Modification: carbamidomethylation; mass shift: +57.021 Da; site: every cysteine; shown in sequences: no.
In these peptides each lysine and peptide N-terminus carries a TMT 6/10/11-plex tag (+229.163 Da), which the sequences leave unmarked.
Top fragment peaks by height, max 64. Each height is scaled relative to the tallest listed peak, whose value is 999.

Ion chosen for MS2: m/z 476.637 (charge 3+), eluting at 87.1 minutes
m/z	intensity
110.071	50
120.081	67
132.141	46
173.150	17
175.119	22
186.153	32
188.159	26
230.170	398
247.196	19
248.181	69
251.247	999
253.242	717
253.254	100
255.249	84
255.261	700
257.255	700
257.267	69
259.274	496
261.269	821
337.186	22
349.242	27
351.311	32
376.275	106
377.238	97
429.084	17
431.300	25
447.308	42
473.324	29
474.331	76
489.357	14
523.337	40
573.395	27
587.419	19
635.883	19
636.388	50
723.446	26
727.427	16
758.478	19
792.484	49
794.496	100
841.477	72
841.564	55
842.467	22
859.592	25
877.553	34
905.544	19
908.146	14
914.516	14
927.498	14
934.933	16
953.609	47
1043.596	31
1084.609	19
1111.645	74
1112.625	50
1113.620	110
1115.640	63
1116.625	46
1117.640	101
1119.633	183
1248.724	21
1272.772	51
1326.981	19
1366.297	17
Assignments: 376.28 y1; 841.48 y6; 120.08 imm F; 523.34 y2; 877.55 a5; 587.42 b1; 758.48 b4; 905.54 b5; 727.43 y4
Hits:
1) KGGGFFK (prob. 90%)
Elemental formula: C60[13C]12H113N12[15N]3O14
Share of listed intensity explained: 5%
From protein: MICOS complex subunit MIC60 (MGAL_10B032260, A0A8B6F587)
Position in protein: 51-57
Measured neutral mass: 1426.889 Da
Residues the ladder does not order: none

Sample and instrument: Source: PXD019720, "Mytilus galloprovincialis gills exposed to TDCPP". Taxon: Mytilus galloprovincialis. The sample: run type: fraction series; material: gills; mixed conditions: control, solvent control (acetone) and TDCPP 10 µg/L at 7 and 28 days; extract: high pH reversed-phase peptide fraction; fraction: fraction 8. The digest was prepared with trypsin. Acquisition was done on LTQ Orbitrap Elite.